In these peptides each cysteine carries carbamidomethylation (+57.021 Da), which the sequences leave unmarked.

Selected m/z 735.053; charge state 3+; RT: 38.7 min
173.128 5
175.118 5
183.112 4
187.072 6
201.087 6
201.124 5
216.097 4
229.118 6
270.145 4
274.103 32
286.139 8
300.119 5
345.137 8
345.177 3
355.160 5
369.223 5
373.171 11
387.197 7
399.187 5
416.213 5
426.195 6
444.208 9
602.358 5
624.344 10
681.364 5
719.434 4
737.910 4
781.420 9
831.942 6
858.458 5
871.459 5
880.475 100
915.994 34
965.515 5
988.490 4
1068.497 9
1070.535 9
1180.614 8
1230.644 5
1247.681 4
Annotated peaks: 173.13 internal SI-CO, 175.12 y1+, 183.11 internal SI-H2O, 187.07 internal GE, 201.12 internal SI, 229.12 internal EV, 270.15 internal APT, 274.10 b3+, 286.14 internal GEV, 345.18 a4+, 355.16 b4-H2O+, 369.22 y3+, 373.17 b4+, 416.21 a5+, 426.20 b5-H2O+, 444.21 b5+, 624.34 y12++, 681.36 y13++, 719.43 y6+, 737.91 y14++, 781.42 y15++, 831.94 y16++, 871.46 y17-H2O++, 880.48 y17++, 915.99 y18++, 965.52 y19++, 1230.64 y12-NH3+, 1247.68 y12+
Suggested sequence: SGEVAPTSINPAATSTPPRPPR
Reliability: secure, 99%
Bonds covered: 11 of 21 | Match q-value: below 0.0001 | Source protein: tRNA-intron lyase (SMACR_03190, A0A8S9A4Q4) | Position in protein: 20-41 | Precursor neutral mass: 2202.137 Da

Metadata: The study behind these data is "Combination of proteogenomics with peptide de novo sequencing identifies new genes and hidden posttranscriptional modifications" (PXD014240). The sample analysed here came from Sordaria macrospora. Conditions of this sample: strain: R19027 (wild type); genotype: wild type; genome: PRJNA391581; material: mycelium; time: 7 days; medium: BMM liquid medium; method: trypsin digestion, pH 8. The protease used was trypsin.